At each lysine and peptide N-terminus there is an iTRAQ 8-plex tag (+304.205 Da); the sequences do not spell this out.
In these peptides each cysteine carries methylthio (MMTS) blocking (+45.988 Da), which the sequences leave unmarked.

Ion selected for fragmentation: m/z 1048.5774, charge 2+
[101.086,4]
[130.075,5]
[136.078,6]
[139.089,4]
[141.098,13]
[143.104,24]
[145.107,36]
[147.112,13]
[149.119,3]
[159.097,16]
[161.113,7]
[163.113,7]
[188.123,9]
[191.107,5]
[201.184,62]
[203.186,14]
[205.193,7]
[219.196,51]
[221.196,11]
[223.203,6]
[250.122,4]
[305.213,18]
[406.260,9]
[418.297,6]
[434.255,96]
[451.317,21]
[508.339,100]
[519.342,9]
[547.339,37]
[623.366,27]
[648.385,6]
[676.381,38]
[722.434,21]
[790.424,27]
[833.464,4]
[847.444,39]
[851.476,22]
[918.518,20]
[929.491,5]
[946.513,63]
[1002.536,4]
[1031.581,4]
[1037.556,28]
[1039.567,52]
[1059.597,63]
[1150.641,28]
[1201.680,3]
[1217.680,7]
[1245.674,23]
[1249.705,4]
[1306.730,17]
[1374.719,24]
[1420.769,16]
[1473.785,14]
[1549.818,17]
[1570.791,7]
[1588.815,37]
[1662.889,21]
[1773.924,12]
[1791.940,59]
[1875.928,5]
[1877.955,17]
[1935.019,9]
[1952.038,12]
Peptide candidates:
1) ELERNIEPSWSK - medium, 70%
2) ELENRIEPSWSK - very low, 20%
Interpreted peaks (first sequence): 451.317 is y1; 1037.556 is y6; 1150.641 is y7; 1420.769 is y9; 1549.818 is y10; 1662.889 is y11; 434.255 is b1; 547.339 is b2; 676.381 is b3; 946.513 is b5; 1059.597 is b6; 929.491 is b5-NH3; 406.260 is a1; 519.342 is a2; 648.385 is a3; 1039.567 is precursor-H2O++; 305.213 is whole tag

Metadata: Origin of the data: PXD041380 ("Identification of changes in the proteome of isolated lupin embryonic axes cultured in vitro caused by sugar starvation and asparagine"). Organisms in this study: Lupinus albus and Lupinus mutabilis. Experimental condition: material: embryonic axes; time: 96 h in vitro culture; medium: Heller medium. Digestion of the proteins employed trypsin. Mass spectrometer used: Q Exactive.